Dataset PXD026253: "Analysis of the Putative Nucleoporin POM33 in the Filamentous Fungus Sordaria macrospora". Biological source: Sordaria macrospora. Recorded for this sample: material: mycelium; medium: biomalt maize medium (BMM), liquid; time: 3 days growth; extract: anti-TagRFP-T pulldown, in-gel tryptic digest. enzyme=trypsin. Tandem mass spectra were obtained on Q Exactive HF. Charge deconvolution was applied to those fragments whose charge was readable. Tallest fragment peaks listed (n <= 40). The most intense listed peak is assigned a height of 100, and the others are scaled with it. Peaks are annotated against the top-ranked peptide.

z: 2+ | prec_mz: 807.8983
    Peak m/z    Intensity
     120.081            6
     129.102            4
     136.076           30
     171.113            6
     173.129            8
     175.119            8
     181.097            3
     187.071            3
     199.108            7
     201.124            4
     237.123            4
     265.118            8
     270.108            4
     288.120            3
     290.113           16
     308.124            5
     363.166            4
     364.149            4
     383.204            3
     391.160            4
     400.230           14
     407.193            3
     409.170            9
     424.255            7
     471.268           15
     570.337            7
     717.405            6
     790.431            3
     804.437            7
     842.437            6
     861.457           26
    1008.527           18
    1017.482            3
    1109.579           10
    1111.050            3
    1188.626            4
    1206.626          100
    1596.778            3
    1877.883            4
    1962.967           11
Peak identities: 175.119 [y1+ +R], 400.230 [y3+ +PQ], 471.268 [y4+ +A], 570.337 [y5+ +V], 717.405 [y6+ +F], 804.437 [y7+ +S], 861.457 [y8+ +G], 1008.527 [y9+ +F], 1109.579 [y10+ +T], 1206.626 [y11+ +P], 308.124 [b3+ +GSY], 409.170 [b4+ +T], 383.204 [y3-NH3+], 1188.626 [y11-H2O+], 290.113 [b3-H2O+], 391.160 [b4-H2O+], 171.113 [int VA], 181.097 [int TP-H2O], 199.108 [int TP], 237.123 [int YT-CO], 265.118 [int YT], 120.081 [imm F], 136.076 [imm Y]
ID: GSYTPTFGSFVAPQR
Probability: 99%
Modifications: none | Formula: C74H107N19O22 | Theoretical neutral mass: 1613.7838 Da | Intensity explained: 80% | Protein: Uncharacterized protein (SMACR_00137, A0A8S8ZMI0) | Location: 278-292 | Organism: Sordaria macrospora | Residues whose order the peaks leave open: G1-Y3, P13-Q14